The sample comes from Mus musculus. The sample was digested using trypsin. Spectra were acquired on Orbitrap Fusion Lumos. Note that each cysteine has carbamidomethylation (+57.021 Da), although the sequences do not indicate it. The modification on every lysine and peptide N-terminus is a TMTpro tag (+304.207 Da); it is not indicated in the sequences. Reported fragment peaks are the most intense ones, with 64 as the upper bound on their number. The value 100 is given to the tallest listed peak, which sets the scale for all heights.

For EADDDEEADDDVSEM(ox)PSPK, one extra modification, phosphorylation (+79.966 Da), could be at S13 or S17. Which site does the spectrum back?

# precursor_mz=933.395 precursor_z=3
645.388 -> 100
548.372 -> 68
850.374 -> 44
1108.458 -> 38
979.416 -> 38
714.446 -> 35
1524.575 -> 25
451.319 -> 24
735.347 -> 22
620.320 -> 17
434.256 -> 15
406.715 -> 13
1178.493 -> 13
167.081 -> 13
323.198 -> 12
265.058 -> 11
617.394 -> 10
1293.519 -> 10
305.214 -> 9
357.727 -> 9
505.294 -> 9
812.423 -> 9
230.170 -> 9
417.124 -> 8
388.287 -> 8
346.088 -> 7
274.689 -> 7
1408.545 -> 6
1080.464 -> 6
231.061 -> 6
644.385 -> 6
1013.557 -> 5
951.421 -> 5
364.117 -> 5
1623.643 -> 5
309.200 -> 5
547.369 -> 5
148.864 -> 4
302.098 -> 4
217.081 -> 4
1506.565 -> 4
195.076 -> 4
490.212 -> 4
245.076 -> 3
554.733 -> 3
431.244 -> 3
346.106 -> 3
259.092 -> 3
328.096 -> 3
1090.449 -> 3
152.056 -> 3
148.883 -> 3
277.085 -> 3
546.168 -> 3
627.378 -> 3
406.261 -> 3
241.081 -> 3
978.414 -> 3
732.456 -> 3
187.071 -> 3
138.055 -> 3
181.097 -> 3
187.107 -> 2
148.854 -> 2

site: S17 | peptide: EADDDEEADDDVSEM(ox)PS(ph)PK. Looking at y4++ at 406.715 and y4 at 812.423, the match is with S17, not with S13.

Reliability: 99%
Ion assignments: [(187.071, "int(AD)"), (187.107, "int(VS)"), (217.081, "int(SE)"), (231.061, "int(DD)"), (241.081, "int(EE-H2O)"), (245.076, "int(DE)"), (259.092, "int(EE)"), (265.058, "int(PS(ph))"), (274.689, "y2++"), (277.085, "int(EM(ox))"), (302.098, "int(ADD)"), (305.214, "whole tag"), (309.200, "y3-H3PO4++"), (346.088, "int(DDD)"), (346.106, "int(SEM(ox)-H2O)"), (357.727, "y4-H3PO4++"), (364.117, "int(SEM(ox))"), (406.261, "a1"), (406.715, "y4++"), (417.124, "int(ADDD)"), (431.244, "y5-H3PO4++"), (434.256, "b1"), (451.319, "y1"), (505.294, "b2"), (548.372, "y2"), (617.394, "y3-H3PO4"), (620.320, "b3"), (714.446, "y4-H3PO4"), (735.347, "b4"), (812.423, "y4"), (850.374, "b5"), (951.421, "a6"), (979.416, "b6"), (1080.464, "a7"), (1090.449, "b7-H2O"), (1108.458, "b7"), (1506.565, "b11-H2O"), (1524.575, "b11"), (1623.643, "b12")]